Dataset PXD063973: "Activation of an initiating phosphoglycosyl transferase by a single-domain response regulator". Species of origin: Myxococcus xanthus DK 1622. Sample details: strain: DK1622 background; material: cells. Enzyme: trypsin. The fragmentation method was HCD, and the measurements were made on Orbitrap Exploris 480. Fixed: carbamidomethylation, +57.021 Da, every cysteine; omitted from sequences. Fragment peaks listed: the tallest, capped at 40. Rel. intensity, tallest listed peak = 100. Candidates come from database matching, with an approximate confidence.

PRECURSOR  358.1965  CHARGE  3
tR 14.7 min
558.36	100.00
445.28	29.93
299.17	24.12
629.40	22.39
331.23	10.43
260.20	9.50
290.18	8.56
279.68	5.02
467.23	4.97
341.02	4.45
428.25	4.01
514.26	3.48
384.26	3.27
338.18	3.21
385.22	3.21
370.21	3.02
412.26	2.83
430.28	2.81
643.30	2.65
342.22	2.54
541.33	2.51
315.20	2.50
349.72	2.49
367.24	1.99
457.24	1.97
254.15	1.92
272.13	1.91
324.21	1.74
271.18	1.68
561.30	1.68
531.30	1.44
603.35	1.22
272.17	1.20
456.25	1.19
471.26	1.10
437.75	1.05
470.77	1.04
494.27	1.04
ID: RDIEEALAR
Conf.: 0.90
Mods: none
Elemental formula: C44H77N15O16
Calculated monoisotopic mass: 1071.5673 Da
Mass error: +0.4 ppm
Explained intensity: 5%
Backbone bonds with an ion: 3 of 8
From protein: Acetyltransferase component of pyruvate dehydrogenase complex (pdhC, Q1D8Y6)
Species: Myxococcus xanthus
Neutral mass: 1071.568 Da
Peak identities: 342.22 is y3-NH3 | 385.22 is b3 | 430.28 is y4 | 514.26 is b4 | 643.30 is b5